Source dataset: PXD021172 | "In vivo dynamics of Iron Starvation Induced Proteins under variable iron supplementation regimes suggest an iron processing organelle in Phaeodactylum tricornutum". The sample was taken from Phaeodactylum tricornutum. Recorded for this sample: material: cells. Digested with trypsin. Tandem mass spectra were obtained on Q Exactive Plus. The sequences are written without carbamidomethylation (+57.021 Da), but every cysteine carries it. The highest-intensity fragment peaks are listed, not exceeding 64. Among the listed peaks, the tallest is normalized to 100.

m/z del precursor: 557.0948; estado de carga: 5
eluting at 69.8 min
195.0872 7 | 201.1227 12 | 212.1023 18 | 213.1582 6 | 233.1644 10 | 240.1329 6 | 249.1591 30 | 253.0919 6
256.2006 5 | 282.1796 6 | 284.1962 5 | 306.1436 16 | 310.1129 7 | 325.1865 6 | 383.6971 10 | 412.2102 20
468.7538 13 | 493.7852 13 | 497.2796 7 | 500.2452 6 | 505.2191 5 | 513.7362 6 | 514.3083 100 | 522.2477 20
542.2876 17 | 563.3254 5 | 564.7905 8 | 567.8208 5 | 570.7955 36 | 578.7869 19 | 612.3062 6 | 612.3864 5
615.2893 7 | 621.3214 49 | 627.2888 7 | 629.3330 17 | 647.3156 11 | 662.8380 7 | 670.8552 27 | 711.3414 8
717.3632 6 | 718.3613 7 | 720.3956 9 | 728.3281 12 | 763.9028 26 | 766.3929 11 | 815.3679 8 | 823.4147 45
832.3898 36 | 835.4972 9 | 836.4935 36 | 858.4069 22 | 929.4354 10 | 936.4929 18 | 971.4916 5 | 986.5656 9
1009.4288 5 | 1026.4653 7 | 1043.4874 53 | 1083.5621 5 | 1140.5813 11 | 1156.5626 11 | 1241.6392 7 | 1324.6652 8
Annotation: 195.0872 = int(GH) | 201.1227 = int(VT) | 212.1023 = int(PN) | 213.1582 = int(IV) | 253.0919 = int(HD) | 306.1436 = int(TGF) | 310.1129 = int(GHD) | 325.1865 = int(PNI) | 383.6971 = y6(2+) | 412.2102 = y7(2+) | 468.7538 = y8(2+) | 497.2796 = y4-NH3 | 500.2452 = int(DRID) | 513.7362 = b9-NH3(2+) | 514.3083 = y4 | 522.2477 = b9(2+) | 542.2876 = y9(2+) | 570.7955 = y10(2+) | 578.7869 = b10(2+) | 612.3062 = y5-NH3 | 621.3214 = y11(2+) | 629.3330 = y5 | 662.8380 = b12-H2O(2+) | 670.8552 = y12(2+) | 717.3632 = b6 | 718.3613 = b20(3+) | 720.3956 = y13(2+) | 763.9028 = y14(2+) | 766.3929 = y6 | 815.3679 = b7-NH3 | 823.4147 = y7 | 832.3898 = b7 | 929.4354 = b8 | 936.4929 = y8 | 971.4916 = b18-NH3(2+) | 1026.4653 = b9-NH3 | 1043.4874 = b9 | 1083.5621 = y9 | 1140.5813 = y10 | 1156.5626 = b10 | 1241.6392 = y11 | 1324.6652 = b12-H2O
Best candidate: NAFDRIDPNIVSVVTGFIGHDPNKR [confident]
Mods: none
Molecular formula: C123H193N37O37
Theoretical neutral mass: 2780.4358 Da
Precursor mass error: +0.6 ppm
Intensity explained: 76%
Cleavages seen: 16 of 24
Precursor neutral mass: 2780.438 Da
Order not fixed by the main ion series: N1-I6, P22-R25